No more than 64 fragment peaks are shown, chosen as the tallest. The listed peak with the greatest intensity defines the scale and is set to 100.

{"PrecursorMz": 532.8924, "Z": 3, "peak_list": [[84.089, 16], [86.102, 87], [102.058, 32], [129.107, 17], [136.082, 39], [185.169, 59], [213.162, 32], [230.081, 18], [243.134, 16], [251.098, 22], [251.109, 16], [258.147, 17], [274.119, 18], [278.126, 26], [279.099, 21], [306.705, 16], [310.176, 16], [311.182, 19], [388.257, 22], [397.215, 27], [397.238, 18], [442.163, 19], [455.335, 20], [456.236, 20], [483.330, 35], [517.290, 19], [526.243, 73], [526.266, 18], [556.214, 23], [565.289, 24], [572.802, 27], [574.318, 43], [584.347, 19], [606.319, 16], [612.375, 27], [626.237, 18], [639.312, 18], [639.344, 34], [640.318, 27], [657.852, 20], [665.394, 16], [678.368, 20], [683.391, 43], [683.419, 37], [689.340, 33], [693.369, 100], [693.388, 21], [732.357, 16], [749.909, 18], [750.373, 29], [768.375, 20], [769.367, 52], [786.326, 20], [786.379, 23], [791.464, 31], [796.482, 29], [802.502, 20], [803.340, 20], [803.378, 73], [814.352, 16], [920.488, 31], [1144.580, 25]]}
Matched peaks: 310.176 [y2 +YK], 397.215 [y3 +S], 526.243 [y4 +E], 639.344 [y5 +L], 768.375 [y6 +E], 279.099 [b2 +YD], 442.163 [b3 +Y], 556.214 [b4 +N], 750.373 [y6-H2O]
Likeliest peptide: YDYNSGEELESYK (90%)
Modified residues: none
Elemental formula: C70H97N15O28
Calculated monoisotopic mass: 1595.6627 Da
Intensity explained: 15%
Backbone bonds with an ion: 8 of 12
Protein match: Serine-threonine kinase receptor-associated protein (STRAP, Q9Y3F4)
Position in protein: 250-262
Neutral mass: 1595.655 Da
Stretches of unproven order: Y1-D2, S5-E7, Y12-K13

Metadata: Sample origin: Homo sapiens. Sample conditions: strain: induced pluripotent stem cell line 606A1, passage 46; material: cell lysate. Peptides were produced with trypsin as the protease. The experiment used TripleTOF 5600 as its mass spectrometer.